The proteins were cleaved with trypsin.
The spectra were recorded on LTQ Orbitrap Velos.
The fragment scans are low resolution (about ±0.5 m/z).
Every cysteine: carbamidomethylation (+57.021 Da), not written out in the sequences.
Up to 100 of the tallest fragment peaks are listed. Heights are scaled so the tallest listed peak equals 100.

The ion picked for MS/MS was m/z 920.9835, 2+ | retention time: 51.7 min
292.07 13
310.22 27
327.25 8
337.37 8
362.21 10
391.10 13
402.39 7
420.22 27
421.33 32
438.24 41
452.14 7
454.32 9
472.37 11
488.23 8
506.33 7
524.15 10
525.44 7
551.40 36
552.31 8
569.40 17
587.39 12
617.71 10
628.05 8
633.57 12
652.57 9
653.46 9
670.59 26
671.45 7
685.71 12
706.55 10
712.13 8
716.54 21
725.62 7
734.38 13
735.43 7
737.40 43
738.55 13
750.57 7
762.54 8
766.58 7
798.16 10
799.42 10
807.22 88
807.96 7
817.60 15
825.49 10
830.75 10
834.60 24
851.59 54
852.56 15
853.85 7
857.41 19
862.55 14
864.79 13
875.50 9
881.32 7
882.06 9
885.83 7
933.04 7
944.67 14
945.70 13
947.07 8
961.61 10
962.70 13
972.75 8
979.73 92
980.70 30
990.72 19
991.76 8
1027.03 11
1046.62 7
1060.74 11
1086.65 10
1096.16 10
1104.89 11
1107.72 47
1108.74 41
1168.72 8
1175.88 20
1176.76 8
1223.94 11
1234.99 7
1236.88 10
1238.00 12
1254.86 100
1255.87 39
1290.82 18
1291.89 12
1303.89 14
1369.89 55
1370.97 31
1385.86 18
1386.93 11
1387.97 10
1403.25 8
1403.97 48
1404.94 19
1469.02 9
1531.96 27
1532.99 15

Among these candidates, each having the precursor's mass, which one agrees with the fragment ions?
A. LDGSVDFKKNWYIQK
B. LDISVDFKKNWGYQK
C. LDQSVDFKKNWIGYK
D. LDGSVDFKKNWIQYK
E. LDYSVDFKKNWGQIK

Result: D, LDGSVDFKKNWIQYK.

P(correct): 0.99
Annotation: 310.22 (y(2)); 421.33 (y(3)-NH3); 438.24 (y(3)); 454.32 (b(5)-H2O); 472.37 (b(5)); 551.40 (y(4)); 552.31 (y(4) iso1); 569.40 (b(6)-H2O); 587.39 (b(6)); 628.05 (y(9)++); 685.71 (y(10)++); 716.54 (b(7)-H2O); 734.38 (b(7)); 735.43 (b(7) iso1); 737.40 (y(5)); 738.55 (y(5) iso1); 766.58 (b(13)++); 807.22 (y(13)++); 834.60 (y(6)-NH3 or a(8)); 851.59 (y(6)); 852.56 (y(6) iso1); 862.55 (b(8)); 864.79 (y(14)++); 962.70 (y(7)-NH3 or a(9)); 972.75 (b(9)-H2O); 979.73 (y(7)); 980.70 (y(7) iso1); 990.72 (b(9)); 991.76 (b(9) iso1); 1086.65 (b(10)-H2O); 1104.89 (b(10)); 1107.72 (y(8)); 1108.74 (y(8) iso1); 1254.86 (y(9)); 1255.87 (y(9) iso1); 1290.82 (b(11)); 1291.89 (b(11) iso1); 1369.89 (y(10)); 1370.97 (y(10) iso1); 1385.86 (b(12)-H2O); 1386.93 (b(12)-H2O iso1); 1403.97 (b(12)); 1404.94 (b(12) iso1); 1469.02 (y(11)); 1531.96 (b(13)); 1532.99 (b(13) iso1)